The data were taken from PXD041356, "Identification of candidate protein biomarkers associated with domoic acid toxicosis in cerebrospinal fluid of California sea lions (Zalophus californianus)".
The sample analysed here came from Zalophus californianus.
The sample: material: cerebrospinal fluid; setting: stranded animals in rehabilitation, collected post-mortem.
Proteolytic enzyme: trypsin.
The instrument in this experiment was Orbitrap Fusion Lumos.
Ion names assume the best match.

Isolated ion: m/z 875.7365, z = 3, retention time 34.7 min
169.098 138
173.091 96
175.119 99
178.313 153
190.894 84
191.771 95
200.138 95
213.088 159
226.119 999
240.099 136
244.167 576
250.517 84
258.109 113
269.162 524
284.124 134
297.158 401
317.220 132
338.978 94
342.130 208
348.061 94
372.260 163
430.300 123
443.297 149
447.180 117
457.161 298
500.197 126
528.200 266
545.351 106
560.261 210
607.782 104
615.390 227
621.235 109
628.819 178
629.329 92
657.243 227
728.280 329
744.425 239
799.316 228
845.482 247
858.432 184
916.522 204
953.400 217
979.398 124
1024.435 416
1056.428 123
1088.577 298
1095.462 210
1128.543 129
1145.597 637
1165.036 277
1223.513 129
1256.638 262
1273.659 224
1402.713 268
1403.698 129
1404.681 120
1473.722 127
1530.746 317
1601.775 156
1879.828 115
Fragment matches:
169.098,internal PA
200.138,internal AK
213.088,internal PD
226.119,b3+
240.099,internal EQ-H2O
244.167,y2+
258.109,internal EQ
269.162,a4+
284.124,internal APD
297.158,b4+
342.130,internal PDE
372.260,y3+
443.297,y4+
457.161,internal PDED
528.200,internal PDEDA
615.390,y6+
628.819,y13-NH3++
657.243,internal PDEDAE
744.425,y7+
845.482,y8+
916.522,y9+
953.400,b10+
1024.435,b11+
1088.577,y11+
1095.462,b12+
1128.543,y12-NH3+
1145.597,y12+
1165.036,y24++
1223.513,b14+
1256.638,y13-NH3+
1273.659,y13+
1402.713,y14+
1473.722,y15+
1530.746,y16+
1601.775,y17+
ID: AGPAPDEDAEAAGAEQGGDATEATAKPK
Conf.: 99%
Competing matches: nothing close
Modifications: none; Formula: C107H169N31O46; Calculated mass: 2624.1838 Da; Matched intensity: 74%; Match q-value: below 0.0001; Protein's organism: Zalophus californianus; Precursor neutral mass: 2624.188 Da; Order not shown by the fragments: A1-P3, P5-E10, G18-D19, A23-T24, P27-K28